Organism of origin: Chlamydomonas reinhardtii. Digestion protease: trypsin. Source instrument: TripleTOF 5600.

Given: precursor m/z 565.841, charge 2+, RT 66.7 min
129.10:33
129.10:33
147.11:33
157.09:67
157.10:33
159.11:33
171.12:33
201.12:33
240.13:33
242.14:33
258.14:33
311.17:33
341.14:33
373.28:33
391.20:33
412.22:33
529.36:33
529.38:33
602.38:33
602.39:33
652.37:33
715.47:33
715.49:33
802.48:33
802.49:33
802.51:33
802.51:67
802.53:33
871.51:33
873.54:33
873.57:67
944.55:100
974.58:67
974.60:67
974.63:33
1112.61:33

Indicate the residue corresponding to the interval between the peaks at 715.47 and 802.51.
The difference is 87.04, which corresponds to serine (S), residue mass 87.03.

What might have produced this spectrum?
GVTASSVGVLLK, 0.99

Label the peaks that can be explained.
147.11: y(1) | 529.38: y(5) | 715.47: y(7) | 802.51: y(8) | 873.54: y(9) | 157.10: b(2) | 311.17: b(4)-18 | 129.10: a(2)

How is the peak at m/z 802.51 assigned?
The peak at m/z 802.51 comes from y(8), that is, the last 8 residues (SSVGVLLK), charge 1+.

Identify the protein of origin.
CTP synthase (CHLRE_09g406050v5, A0A2K3DF88), residues 20 to 31.

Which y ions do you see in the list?
y1, y5, y7, y8 and y9.